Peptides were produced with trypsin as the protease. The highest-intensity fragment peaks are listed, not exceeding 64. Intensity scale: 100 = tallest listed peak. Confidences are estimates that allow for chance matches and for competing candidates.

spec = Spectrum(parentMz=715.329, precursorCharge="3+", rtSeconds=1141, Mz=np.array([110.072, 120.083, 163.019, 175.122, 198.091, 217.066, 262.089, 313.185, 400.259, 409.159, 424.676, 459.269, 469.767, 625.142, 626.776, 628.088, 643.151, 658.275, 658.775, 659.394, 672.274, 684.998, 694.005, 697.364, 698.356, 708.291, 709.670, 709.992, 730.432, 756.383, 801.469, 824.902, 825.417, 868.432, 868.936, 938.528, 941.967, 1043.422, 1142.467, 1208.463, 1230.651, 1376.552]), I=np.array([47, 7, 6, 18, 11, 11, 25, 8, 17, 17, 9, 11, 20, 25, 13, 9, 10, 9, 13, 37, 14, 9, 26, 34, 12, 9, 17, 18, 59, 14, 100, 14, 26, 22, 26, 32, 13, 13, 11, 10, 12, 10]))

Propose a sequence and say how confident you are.
M[Oxidation]NFSHGSHEYHAATVANVR
Certainty: almost certain

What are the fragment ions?
175.122  y1
459.269  y4
659.394  y6
730.432  y7
801.469  y8
938.528  y9
469.767  y9++
1230.651  y11
756.383  y14++
824.902  y15++
868.432  y16++
941.967  y17++
262.089  b2
409.159  b3
1043.422  b9
672.274  b11++
198.091  b2-CH4SO
694.005  parent-CH4SO+++
709.670  parent-NH3+++
110.072  imm(H)
120.083  imm(F)
868.936  y16++ 13C

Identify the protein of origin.
Pyruvate kinase (Pyk, O62619), residues 77 to 95.

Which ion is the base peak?
mz=801.469; ion=y8; description=the last 8 residues (AATVANVR), charge 1+

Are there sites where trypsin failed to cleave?
None present.

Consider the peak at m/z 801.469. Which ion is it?
That peak, m/z 801.469, is y8: the last 8 residues (AATVANVR), charge 1+.